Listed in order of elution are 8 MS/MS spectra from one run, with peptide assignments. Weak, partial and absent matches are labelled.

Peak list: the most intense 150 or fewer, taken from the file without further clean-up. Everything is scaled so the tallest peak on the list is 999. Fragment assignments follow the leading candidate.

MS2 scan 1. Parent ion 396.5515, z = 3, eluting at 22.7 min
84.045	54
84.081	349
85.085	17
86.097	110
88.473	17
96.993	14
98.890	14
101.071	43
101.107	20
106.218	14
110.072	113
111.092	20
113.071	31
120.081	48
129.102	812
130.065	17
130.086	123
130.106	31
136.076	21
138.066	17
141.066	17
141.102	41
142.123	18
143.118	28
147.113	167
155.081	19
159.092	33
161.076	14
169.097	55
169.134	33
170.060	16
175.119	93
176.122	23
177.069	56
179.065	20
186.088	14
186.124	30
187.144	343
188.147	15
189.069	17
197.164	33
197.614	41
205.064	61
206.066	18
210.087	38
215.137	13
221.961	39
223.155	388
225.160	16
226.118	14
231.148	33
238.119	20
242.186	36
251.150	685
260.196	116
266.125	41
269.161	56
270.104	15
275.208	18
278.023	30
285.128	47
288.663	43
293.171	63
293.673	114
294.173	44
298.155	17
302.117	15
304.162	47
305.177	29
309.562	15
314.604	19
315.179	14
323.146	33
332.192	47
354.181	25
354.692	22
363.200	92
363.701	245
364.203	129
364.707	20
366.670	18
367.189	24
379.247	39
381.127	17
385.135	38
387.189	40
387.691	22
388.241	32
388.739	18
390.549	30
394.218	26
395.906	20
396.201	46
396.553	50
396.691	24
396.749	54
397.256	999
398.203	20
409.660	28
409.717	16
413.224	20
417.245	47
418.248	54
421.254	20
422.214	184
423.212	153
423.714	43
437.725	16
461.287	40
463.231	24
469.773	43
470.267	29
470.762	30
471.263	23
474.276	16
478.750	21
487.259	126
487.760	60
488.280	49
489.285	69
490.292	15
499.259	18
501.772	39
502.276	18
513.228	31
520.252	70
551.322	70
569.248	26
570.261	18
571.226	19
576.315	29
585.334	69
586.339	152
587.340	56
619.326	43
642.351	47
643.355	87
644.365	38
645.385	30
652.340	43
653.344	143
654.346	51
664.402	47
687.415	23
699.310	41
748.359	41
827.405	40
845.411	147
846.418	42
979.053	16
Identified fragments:
147.113,y1 +K
275.208,y2 +K
461.287,y3 +W
231.148,y3(2+)
576.315,y4 +D
288.663,y4(2+)
748.359,y6 +GD
845.411,y7 +P
423.212,y7(2+)
487.259,y8(2+) +K
215.137,b2 +TI
129.102,y1-H2O
130.086,y1-NH3
827.405,y7-H2O
478.750,y8-NH3(2+)
298.155,b6-NH3(2+)
187.144,a2
390.549,prec-H2O(3+)
396.553,prec(3+)
84.081,immonium K-NH3
86.097,immonium L/I
101.107,immonium K
159.092,immonium W
85.085,immonium K-NH3 isotope
130.106,y1-H2O isotope
188.147,a2 isotope
423.714,y7(2+) isotope
487.760,y8(2+) isotope
846.418,y7 isotope
Suggested sequence: TIKPGDDWKK (near certain, 99%)
Mass error: -1.6 ppm; Share of listed intensity explained: 30%; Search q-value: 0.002; Species: Mus musculus

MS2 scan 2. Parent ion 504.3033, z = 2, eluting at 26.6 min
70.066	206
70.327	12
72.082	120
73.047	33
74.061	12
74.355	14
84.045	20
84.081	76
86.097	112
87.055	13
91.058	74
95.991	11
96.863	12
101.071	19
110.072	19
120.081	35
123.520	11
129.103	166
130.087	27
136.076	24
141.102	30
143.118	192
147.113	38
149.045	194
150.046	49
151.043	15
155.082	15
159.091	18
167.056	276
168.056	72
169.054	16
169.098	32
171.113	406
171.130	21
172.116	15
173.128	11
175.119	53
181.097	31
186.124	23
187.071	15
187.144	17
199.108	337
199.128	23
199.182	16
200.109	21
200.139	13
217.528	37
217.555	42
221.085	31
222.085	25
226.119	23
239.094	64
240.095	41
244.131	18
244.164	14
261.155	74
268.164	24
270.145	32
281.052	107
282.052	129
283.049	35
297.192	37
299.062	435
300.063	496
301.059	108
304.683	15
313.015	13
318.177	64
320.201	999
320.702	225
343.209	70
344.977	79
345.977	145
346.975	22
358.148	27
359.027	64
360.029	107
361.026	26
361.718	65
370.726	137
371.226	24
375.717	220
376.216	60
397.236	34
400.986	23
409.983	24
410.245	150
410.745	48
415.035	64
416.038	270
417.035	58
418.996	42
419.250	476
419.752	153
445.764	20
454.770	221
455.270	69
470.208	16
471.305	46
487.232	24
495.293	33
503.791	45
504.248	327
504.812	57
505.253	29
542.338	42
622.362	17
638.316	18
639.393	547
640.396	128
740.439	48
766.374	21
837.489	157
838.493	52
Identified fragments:
175.119,y1 +R
343.209,y3 +PA
471.305,y4 +K
542.338,y5 +A
639.393,y6 +P
320.201,y6(2+)
740.439,y7 +T
370.726,y7(2+)
837.489,y8 +P
419.250,y8(2+)
454.770,y9(2+) +A
171.113,b2 +VA
268.164,b3 +P
622.362,y6-NH3
361.718,y7-H2O(2+)
410.245,y8-H2O(2+)
445.764,y9-H2O(2+)
143.118,a2
495.293,prec-H2O(2+)
141.102,int(AP-CO)
169.098,int(AP)
181.097,int(PT-H2O)
199.108,int(PT)
200.139,int(AK)
270.145,int(APT)
297.192,int(PAK)
70.066,immonium P
72.082,immonium V
74.061,immonium T
84.081,immonium K-NH3
172.116,b2 isotope
200.109,int(PT) isotope
320.702,y6(2+) isotope
371.226,y7(2+) isotope
410.745,y8-H2O(2+) isotope
419.752,y8(2+) isotope
455.270,y9(2+) isotope
640.396,y6 isotope
838.493,y8 isotope
Suggested sequence: VAPTPAKPAR (near certain, 99%)
Mass error: -0.3 ppm; Share of listed intensity explained: 52%; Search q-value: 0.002; Species: Mus musculus

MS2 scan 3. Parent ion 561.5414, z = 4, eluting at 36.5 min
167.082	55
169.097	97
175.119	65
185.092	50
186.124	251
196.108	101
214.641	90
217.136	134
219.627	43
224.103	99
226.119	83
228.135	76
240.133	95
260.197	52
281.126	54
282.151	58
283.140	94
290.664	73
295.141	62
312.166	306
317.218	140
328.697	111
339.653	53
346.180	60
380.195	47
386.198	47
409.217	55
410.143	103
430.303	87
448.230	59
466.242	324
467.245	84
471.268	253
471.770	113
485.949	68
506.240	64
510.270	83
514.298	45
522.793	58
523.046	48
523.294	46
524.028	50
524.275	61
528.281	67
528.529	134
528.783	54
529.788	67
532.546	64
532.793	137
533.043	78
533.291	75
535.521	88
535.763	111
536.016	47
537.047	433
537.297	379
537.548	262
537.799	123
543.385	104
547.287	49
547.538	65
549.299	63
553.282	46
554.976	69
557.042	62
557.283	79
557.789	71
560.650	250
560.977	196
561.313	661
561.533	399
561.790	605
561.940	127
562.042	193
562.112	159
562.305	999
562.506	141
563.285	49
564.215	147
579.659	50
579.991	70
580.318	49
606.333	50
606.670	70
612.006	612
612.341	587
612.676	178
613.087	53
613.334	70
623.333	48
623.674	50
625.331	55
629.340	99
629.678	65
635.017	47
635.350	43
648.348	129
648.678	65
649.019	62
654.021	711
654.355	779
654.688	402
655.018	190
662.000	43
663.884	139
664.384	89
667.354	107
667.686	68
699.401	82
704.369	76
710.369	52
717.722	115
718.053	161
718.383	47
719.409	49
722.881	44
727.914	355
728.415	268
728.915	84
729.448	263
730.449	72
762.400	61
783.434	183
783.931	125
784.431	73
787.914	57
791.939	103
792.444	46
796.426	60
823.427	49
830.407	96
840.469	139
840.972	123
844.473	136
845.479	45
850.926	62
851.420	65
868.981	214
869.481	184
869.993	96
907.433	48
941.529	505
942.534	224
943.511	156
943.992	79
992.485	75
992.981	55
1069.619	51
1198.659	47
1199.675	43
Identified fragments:
260.197,y2 +IK
317.218,y3 +G
430.303,y4 +L
543.385,y5 +L
729.448,y7 +GE
844.473,y8 +D
941.529,y9 +P
471.268,y9(2+)
1069.619,y10 +K
1198.659,y11 +E
663.884,y12(2+) +K
699.401,y13(2+) +A
727.914,y14(2+) +G
791.939,y15(2+) +Q
840.469,y16(2+) +P
868.981,y17(2+) +G
579.659,y17(3+)
612.006,y18(3+) +P
547.287,y21(4+) +KGS[+79.9663]
186.124,b2 +GK
410.143,b4 +GS[+79.9663]
564.215,b6 +PG
907.433,b18(2+)
992.485,b20(2+) +LG
783.434,y15-NH3(2+)
169.097,b2-NH3
226.119,b3-NH3
312.166,b4-H3PO4
409.217,b5-H3PO4
466.242,b6-H3PO4
282.151,b7-H3PO4(2+)
346.180,b8-H3PO4(2+)
537.047,prec-H3PO4(4+)
557.042,prec-H2O(4+)
557.283,prec-NH3(4+)
283.140,int(GPQ)
380.195,int(PGPQ)
467.245,b6-H3PO4 isotope
471.770,y9(2+) isotope
537.297,prec-H3PO4(4+) isotope
537.548,prec-H3PO4(4+) 2nd isotope
537.799,prec-H3PO4(4+) 3rd isotope
547.538,y21(4+) isotope
579.991,y17(3+) isotope
612.341,y18(3+) isotope
612.676,y18(3+) 2nd isotope
664.384,y12(2+) isotope
728.415,y14(2+) isotope
728.915,y14(2+) 2nd isotope
730.449,y7 isotope
783.931,y15-NH3(2+) isotope
784.431,y15-NH3(2+) 2nd isotope
792.444,y15(2+) isotope
840.972,y16(2+) isotope
845.479,y8 isotope
869.481,y17(2+) isotope
942.534,y9 isotope
992.981,b20(2+) isotope
Suggested sequence: GKGS[+79.9663]PGPQGAKEKPDGELLGIK (near certain, 98%)
Mass error: +0.3 ppm; Share of listed intensity explained: 45%; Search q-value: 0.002; Species: Mus musculus

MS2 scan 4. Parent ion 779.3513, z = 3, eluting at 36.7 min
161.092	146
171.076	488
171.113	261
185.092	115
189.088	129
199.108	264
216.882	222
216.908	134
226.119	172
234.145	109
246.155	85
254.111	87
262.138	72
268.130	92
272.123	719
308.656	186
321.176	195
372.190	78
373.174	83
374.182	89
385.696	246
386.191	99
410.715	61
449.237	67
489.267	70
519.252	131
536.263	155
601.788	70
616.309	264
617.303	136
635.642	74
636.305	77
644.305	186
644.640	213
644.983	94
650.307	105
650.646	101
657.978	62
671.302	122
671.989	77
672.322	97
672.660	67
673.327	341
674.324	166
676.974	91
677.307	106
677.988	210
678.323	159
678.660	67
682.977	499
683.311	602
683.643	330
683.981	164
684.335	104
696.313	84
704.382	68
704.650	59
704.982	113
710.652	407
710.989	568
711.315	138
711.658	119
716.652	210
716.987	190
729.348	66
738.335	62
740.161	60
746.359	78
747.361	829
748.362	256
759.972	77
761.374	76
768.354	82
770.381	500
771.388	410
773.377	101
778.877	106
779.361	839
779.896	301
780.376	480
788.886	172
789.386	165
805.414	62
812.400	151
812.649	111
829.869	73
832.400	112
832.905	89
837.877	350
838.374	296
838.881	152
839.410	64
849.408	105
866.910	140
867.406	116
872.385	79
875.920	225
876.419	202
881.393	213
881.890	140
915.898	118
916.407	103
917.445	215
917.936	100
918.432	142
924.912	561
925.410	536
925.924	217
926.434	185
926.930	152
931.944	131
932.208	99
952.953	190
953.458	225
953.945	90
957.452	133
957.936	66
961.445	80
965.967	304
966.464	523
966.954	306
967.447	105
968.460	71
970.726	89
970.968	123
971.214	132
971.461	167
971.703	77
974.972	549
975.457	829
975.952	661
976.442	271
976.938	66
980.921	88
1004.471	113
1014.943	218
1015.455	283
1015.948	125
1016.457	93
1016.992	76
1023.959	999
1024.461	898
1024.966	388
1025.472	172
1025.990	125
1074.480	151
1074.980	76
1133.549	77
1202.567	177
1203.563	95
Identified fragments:
234.145,y2 +SK
321.176,y3 +S
161.092,y3(2+)
449.237,y4 +Q
536.263,y5 +S
650.307,y6 +N
747.361,y7 +P
374.182,y7(2+)
837.877,y15(2+)
881.393,y16(2+) +S
924.912,y17(2+) +S
1023.959,y19(2+) +PT
682.977,y19(3+)
1074.480,y20(2+) +T
716.652,y20(3+)
189.088,b2 +ST
1133.549,b11
729.348,y7-H2O
1004.471,y10-H3PO4
788.886,y15-H3PO4(2+)
832.400,y16-H3PO4(2+)
872.385,y16-H2O(2+)
875.920,y17-H3PO4(2+)
915.898,y17-H2O(2+)
974.972,y19-H3PO4(2+)
1014.943,y19-H2O(2+)
171.076,b2-H2O
272.123,b3-H2O
746.359,b15-H3PO4(2+)
262.138,a3
171.113,int(TP-CO)
185.092,int(SP)
199.108,int(TP)
373.174,int(PTSS)
683.311,y19(3+) isotope
683.643,y19(3+) 2nd isotope
683.981,y19(3+) 3rd isotope
716.987,y20(3+) isotope
748.362,y7 isotope
789.386,y15-H3PO4(2+) isotope
832.905,y16-H3PO4(2+) isotope
838.374,y15(2+) isotope
838.881,y15(2+) 2nd isotope
876.419,y17-H3PO4(2+) isotope
881.890,y16(2+) isotope
916.407,y17-H2O(2+) isotope
925.410,y17(2+) isotope
1024.461,y19(2+) isotope
1024.966,y19(2+) 2nd isotope
1025.472,y19(2+) 3rd isotope
1074.980,y20(2+) isotope
Suggested sequence: STTPTSSPFRATSTS[+79.9663]PNSQSSK (likely, 75%); STTPTSSPFRATST[+79.9663]SPNSQSSK (long shot, 15%); STTPTSSPFRATS[+79.9663]TSPNSQSSK (long shot, 10%)
The site of the modification is ambiguous.
Species: Mus musculus

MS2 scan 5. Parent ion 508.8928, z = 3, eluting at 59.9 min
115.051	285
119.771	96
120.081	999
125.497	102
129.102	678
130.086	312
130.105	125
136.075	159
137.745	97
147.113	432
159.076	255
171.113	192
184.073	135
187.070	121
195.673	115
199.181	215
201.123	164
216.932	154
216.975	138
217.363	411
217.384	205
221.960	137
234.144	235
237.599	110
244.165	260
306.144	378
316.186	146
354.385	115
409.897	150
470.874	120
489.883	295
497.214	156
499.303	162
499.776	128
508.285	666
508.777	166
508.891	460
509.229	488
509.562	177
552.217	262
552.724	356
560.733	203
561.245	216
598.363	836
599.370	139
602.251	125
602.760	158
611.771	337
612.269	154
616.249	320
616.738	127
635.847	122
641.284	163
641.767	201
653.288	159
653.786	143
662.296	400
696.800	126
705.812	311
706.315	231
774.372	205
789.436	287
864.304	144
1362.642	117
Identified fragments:
147.113,y1 +K
561.245,y9(2+)
611.771,y10(2+) +T
662.296,y11(2+) +T
705.812,y12(2+) +S
470.874,y12(3+)
489.883,y13(3+) +G
115.051,b2 +GG
129.102,y1-H2O
130.086,y1-NH3
602.760,y10-H2O(2+)
653.288,y11-H2O(2+)
696.800,y12-H2O(2+)
184.073,b3-H2O
508.891,prec(3+)
120.081,immonium F
130.105,y1-H2O isotope
509.229,prec(3+) isotope
509.562,prec(3+) 2nd isotope
612.269,y10(2+) isotope
653.786,y11-H2O(2+) isotope
706.315,y12(2+) isotope
Suggested sequence: GGSTTGSQFLEQFK, carrying a calcium ion in place of two protons (+37.947 Da) at an undetermined site (toss-up, 40%)

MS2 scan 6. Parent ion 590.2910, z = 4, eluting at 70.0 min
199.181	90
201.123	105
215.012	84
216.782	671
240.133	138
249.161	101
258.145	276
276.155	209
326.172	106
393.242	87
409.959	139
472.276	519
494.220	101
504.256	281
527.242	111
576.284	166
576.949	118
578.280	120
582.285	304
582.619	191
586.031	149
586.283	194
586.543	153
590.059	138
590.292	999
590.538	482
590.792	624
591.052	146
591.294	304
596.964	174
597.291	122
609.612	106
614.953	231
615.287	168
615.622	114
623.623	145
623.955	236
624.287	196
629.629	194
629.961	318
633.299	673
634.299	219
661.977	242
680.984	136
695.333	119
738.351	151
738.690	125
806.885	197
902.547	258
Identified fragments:
276.155,y2 +EK
472.276,y4 +PV
806.885,y14(2+)
504.256,b4
633.299,b5 +E
629.629,b16(3+)
661.977,b17(3+) +P
258.145,y2-H2O
586.031,prec-NH3(4+)
590.292,prec(4+)
326.172,int(LDP)
586.283,prec-NH3(4+) isotope
590.538,prec(4+) isotope
590.792,prec(4+) 2nd isotope
629.961,b16(3+) isotope
634.299,b5 isotope
Suggested sequence: ARFEELNADLFRGTLDPVEK with a calcium ion in place of two protons (+37.947 Da); the site is not settled (toss-up, 40%)

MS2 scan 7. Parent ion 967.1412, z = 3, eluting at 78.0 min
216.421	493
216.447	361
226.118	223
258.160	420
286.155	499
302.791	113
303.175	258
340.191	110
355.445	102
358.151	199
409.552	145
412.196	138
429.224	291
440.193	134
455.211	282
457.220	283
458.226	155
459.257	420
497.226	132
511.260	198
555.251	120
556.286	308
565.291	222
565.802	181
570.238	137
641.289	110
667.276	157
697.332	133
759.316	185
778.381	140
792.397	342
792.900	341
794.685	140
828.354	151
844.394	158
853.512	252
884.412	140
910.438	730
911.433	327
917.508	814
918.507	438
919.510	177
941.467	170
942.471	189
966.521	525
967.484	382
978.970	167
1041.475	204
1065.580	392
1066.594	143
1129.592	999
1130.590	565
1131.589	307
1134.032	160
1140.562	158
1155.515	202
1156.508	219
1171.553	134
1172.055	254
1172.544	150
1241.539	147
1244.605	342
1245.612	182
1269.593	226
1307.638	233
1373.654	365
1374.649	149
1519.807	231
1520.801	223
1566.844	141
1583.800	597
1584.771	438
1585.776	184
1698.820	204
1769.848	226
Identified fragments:
917.508,y8
459.257,y8(2+)
1129.592,y10 +PD
565.291,y10(2+)
1244.605,y11 +D
1373.654,y12 +E
1583.800,y14 +PI
792.397,y14(2+)
1698.820,y15 +D
1769.848,y16 +A
1171.553,y21(2+)
286.155,b2 +VW
457.220,b4 +GN
556.286,b5 +V
942.471,b9
853.512,y8-CH4SO
1134.032,y20-H2O(2+)
1269.593,y23-NH3(2+)
440.193,b4-NH3
697.332,b7-NH3
258.160,a2
429.224,a4
358.151,int(WGN)
455.211,int(DPIE)
458.226,b4 isotope
792.900,y14(2+) isotope
918.507,y8 isotope
919.510,y8 2nd isotope
1130.590,y10 isotope
1131.589,y10 2nd isotope
1172.055,y21(2+) isotope
1245.612,y11 isotope
1374.649,y12 isotope
Suggested sequence: VWGNVGTVEWADPIEDPDPEVM[+15.9949]AKVK at M+2 (very likely, 85%)
Share of listed intensity explained: 53%; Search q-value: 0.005; Species: Mus musculus

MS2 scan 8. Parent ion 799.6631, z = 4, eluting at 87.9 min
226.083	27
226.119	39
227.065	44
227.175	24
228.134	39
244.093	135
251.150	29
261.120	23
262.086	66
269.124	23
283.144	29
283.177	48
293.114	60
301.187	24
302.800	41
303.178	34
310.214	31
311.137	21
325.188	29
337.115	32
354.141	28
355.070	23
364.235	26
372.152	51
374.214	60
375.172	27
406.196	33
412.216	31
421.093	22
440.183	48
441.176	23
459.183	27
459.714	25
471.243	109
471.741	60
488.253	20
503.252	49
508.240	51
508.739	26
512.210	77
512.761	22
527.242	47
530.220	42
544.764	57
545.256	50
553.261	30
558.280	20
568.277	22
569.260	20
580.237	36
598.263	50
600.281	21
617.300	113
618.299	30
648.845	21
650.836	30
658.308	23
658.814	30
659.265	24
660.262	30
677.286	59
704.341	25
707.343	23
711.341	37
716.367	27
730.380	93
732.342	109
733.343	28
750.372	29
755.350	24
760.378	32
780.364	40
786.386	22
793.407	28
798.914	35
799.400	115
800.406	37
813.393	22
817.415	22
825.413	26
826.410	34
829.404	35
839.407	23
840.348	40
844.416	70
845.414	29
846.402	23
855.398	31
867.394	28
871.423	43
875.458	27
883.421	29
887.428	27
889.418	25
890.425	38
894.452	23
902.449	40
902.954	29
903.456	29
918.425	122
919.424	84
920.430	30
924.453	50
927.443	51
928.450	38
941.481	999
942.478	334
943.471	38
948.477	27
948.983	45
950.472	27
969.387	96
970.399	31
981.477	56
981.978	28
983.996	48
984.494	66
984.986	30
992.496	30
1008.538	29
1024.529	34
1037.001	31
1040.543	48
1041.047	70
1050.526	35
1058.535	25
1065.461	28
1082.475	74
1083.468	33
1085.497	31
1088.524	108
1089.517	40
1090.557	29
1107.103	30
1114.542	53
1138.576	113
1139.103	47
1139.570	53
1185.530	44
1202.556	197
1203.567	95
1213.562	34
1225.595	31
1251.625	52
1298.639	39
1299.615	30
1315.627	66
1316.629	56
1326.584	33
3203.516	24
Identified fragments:
825.413,y14(2+)
948.477,y16(2+) +FV
983.996,y17(2+) +A
1040.543,y18(2+) +L
732.342,b6
918.425,b7 +W
459.714,b7(2+)
508.240,b8(2+) +P
1114.542,b9 +V
1298.639,b11 +LA
301.187,y3-CH4SO
760.378,y7-NH3
889.418,y8-NH3
440.183,b4-NH3
704.341,a6
890.425,a7
508.739,b8(2+) isotope
733.343,b6 isotope
919.424,b7 isotope
920.430,b7 2nd isotope
948.983,y16(2+) isotope
984.494,y17(2+) isotope
1041.047,y18(2+) isotope
Suggested sequence: GERNFQWPVLAFVIQHHDLEGLEIAM[+15.9949]K at M+2 (likely, 75%)

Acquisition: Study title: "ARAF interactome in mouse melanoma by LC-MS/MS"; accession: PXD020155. Taxon: Mus musculus. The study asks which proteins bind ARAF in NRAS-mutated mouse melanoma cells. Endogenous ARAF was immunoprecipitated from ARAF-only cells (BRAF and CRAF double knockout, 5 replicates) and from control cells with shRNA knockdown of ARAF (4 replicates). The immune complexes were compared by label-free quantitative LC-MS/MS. Sample conditions: strain: NRAS-mutated mouse melanoma cells; material: cultured melanoma cells; medium: HAM F-12 with 10% fetal bovine serum; extract: anti-ARAF immunoprecipitation, on-bead tryptic digest. Peptides were produced with trypsin as the protease. Instrument used: Q Exactive HF-X. Fragmentation used: HCD.